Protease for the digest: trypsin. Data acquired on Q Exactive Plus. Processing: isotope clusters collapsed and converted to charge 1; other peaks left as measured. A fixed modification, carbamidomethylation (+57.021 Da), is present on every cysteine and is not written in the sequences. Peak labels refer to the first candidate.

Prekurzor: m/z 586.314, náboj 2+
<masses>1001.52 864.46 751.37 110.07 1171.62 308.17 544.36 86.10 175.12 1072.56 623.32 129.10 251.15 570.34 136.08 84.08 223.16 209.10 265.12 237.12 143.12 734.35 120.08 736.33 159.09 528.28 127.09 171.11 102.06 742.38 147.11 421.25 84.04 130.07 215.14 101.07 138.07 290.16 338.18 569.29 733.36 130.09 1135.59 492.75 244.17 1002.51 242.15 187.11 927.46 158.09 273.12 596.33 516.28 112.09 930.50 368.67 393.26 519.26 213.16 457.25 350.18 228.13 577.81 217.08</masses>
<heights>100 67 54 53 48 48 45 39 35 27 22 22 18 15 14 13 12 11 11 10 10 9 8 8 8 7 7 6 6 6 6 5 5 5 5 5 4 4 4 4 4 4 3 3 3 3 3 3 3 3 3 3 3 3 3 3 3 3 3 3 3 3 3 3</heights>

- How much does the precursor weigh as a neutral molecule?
  1170.613 Da, calculated as (m/z − 1.00728) × 2.

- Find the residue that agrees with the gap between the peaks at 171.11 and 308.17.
  Between the peaks lies a gap of 137.06, matching histidine (H), for which the residue mass is 137.06.

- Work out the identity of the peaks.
  * 175.12 = y1 +R
* 623.32 = y5
* 751.37 = y6 +Q
* 864.46 = y7 +L
* 1001.52 = y8 +H
* 1072.56 = y9 +A
* 171.11 = b2 +VA
* 308.17 = b3 +H
* 421.25 = b4 +L
* 158.09 = y1-17
* 273.12 = y2-17
* 519.26 = y4-17
* 733.36 = y6-18
* 734.35 = y6-17
* 492.75 = y8-17^2
* 290.16 = b3-18
* 143.12 = a2
* 393.26 = a4
* 577.81 = precursor-17^2
* 1171.62 = precursor
* 209.10 = internal AH
* 223.16 = internal HL-28
* 242.15 = internal LQ
* 251.15 = internal HL
* 84.04 = Imm-Q-17
* 86.10 = Imm-L/I
* 101.07 = Imm-Q
* 110.07 = Imm-H
* 112.09 = Imm-R-17
* 120.08 = Imm-F

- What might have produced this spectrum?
  1. VAHLQSFVDR: 99%

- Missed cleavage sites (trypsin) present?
  No site was missed.

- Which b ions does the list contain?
  b2, b3 and b4.

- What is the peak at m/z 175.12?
  What appears at m/z 175.12 is y1, namely the last residue (R), charge 1+.

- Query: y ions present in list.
  y1, y5, y6, y7, y8 and y9.